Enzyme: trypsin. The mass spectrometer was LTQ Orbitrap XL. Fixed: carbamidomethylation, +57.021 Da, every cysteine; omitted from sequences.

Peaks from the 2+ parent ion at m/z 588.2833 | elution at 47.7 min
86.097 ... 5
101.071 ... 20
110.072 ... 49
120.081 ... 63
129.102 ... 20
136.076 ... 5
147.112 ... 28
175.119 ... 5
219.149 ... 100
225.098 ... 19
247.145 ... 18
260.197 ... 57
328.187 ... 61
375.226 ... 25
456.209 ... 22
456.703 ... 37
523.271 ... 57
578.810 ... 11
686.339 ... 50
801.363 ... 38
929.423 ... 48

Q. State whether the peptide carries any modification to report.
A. No modification to report.

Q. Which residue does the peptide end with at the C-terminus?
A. Arginine, R.

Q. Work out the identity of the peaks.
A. 175.12 [y1+ +R], 523.27 [y4+ +PNH], 686.34 [y5+ +Y], 801.36 [y6+ +D], 929.42 [y7+ +Q], 247.15 [b2+ +FV], 456.21 [y7-H2O++], 456.70 [y7-NH3++], 219.15 [a2+], 101.07 [immonium Q], 110.07 [immonium H], 120.08 [immonium F], 136.08 [immonium Y]

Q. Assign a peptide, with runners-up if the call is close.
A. FVQDYPNHR
Reliability: 99%

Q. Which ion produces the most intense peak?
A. mz=219.149; ion=a2+; description=the first 2 residues (FV), charge 1+, minus CO